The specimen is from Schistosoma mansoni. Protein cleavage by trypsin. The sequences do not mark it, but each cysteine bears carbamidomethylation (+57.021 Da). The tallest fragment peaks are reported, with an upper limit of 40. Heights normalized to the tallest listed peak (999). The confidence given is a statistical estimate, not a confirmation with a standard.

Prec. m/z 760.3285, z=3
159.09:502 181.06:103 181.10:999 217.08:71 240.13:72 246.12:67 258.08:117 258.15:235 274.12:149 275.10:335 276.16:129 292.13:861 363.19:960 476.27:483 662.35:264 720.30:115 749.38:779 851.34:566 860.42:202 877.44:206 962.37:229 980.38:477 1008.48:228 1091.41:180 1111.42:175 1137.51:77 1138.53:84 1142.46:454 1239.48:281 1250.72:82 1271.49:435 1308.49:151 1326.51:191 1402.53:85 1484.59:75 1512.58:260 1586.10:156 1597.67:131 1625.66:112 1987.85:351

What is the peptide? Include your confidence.
YQMFDRDADEMQSWISEK
Conf.: high, 99%

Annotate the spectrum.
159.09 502 unknown
181.06 103 unknown
181.10 999 unknown
217.08 71 internal SE
240.13 72 unknown
246.12 67 unknown
258.08 117 unknown
258.15 235 y2-H2O
274.12 149 b2-H2O
275.10 335 b2-NH3
276.16 129 y2
292.13 861 b2
363.19 960 y3
476.27 483 y4
662.35 264 y5
720.30 115 unknown
749.38 779 y6
851.34 566 unknown
860.42 202 y7-NH3
877.44 206 y7
962.37 229 unknown
980.38 477 unknown
1008.48 228 y8
1091.41 180 unknown
1111.42 175 unknown
1137.51 77 unknown
1138.53 84 unknown
1142.46 454 b9
1239.48 281 unknown
1250.72 82 unknown
1271.49 435 b10
1308.49 151 unknown
1326.51 191 unknown
1402.53 85 b11
1484.59 75 unknown
1512.58 260 b12-H2O
1586.10 156 unknown
1597.67 131 unknown
1625.66 112 unknown
1987.85 351 y16

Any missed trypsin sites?
1, after R6.

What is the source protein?
Spectrin alpha chain (A0A5K4F8H0), residues 577 to 594.